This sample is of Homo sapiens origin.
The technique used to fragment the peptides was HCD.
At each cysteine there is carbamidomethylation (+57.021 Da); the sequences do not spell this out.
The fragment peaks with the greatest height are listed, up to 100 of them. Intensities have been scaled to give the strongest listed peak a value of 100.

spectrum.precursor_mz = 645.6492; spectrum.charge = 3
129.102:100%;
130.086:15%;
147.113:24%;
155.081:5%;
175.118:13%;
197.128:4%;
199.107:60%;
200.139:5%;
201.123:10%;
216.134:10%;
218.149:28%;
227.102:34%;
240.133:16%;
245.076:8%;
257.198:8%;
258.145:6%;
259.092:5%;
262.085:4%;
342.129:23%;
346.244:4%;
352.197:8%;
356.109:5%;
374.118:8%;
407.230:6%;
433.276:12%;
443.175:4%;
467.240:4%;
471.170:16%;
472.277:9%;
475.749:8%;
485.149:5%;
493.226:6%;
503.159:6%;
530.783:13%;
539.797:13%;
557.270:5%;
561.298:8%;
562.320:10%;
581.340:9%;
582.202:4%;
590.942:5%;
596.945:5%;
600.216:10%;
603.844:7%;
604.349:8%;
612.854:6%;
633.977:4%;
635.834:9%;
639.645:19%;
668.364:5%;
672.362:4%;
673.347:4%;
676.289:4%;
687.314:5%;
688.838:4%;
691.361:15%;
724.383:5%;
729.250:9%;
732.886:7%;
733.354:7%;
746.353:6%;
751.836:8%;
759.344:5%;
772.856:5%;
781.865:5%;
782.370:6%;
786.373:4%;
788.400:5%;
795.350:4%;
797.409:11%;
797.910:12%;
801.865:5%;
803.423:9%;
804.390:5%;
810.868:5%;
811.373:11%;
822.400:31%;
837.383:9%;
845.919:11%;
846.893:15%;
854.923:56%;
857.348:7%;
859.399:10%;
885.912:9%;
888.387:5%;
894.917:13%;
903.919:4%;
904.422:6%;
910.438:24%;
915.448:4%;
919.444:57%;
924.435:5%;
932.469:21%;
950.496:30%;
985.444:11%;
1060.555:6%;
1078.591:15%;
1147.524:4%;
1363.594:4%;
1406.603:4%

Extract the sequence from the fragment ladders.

Precursor record: m/z 645.6492 | charge 3+ | neutral mass 1933.926 Da.

y series (read from the C-terminus; start 19.018, water plus a proton):
y1 147.113: +128.095 = K
y2 218.149: +71.036 = A
y3 346.244: +128.095 = K
y4 433.276: +87.032 = S
y5 562.320: +129.044 = E
y6 691.361: +129.041 = E
y7 822.400: +131.039 = M
y8 950.496: +128.096 = K
y9 1078.591: +128.095 = K
From the final y ion to the whole peptide (MH+): 856.34 = a gap (residues unknown)

Starting from a proton (1.007), the b series reads from the N-terminus:
b2 227.102: +226.095 = possibly E + P (order not shown)
b3 342.129: +115.027 = D
b4 471.170: +129.041 = E
b5 600.216: +129.046 = E
b6 729.250: +129.034 = E
b7 857.348: +128.098 = K
b8 985.444: +128.096 = K

From these steps alone: [gap 226.095]DEEEKKKMEESKAK.

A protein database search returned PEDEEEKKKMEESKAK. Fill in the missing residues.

PE weighs 226.095, for the gap of 226.095.
Total: 1933.930 Da calculated, 1933.926 Da from the precursor.

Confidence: confident, 99%
Matched peaks: y1-H2O = 129.102, y1-NH3 = 130.086, y1 = 147.113, a2 = 199.107, y2-H2O = 200.139, y2-NH3 = 201.123, int(SK) = 216.134, y2 = 218.149, b2 = 227.102, int(EK-H2O) = 240.133, int(ED) = 245.076, int(KK) = 257.198, int(EK) = 258.145, int(EE) = 259.092, b3 = 342.129, y3 = 346.244, int(EDE-H2O) = 356.109, int(EDE) = 374.118, y4 = 433.276, a4 = 443.175, y8-NH3²⁺ = 467.240, b4 = 471.170, y8²⁺ = 475.749, b8²⁺ = 493.226, int(EDEE) = 503.159, y9²⁺ = 539.797, b9²⁺ = 557.270, y5 = 562.320, b5-H2O = 582.202, b5 = 600.216, y10²⁺ = 603.844, y10²⁺ iso1 = 604.349, p-H2O³⁺ = 639.645, y11²⁺ = 668.364, y6-H2O = 673.347, b11²⁺ = 687.314, y6 = 691.361, b6 = 729.250, y12²⁺ = 732.886, b12²⁺ = 751.836, y13-H2O²⁺ = 788.400, b13²⁺ = 795.350, y13²⁺ = 797.409, y13²⁺ iso1 = 797.910, y7-H2O = 804.390, y7 = 822.400, y14-H2O²⁺ = 845.919, y14²⁺ = 854.923, b7 = 857.348, b14²⁺ = 859.399, b15-H2O²⁺ = 885.912, b15²⁺ = 894.917, y15-H2O²⁺ = 910.438, y15²⁺ = 919.444, y8 = 950.496, b8 = 985.444, y9 = 1078.591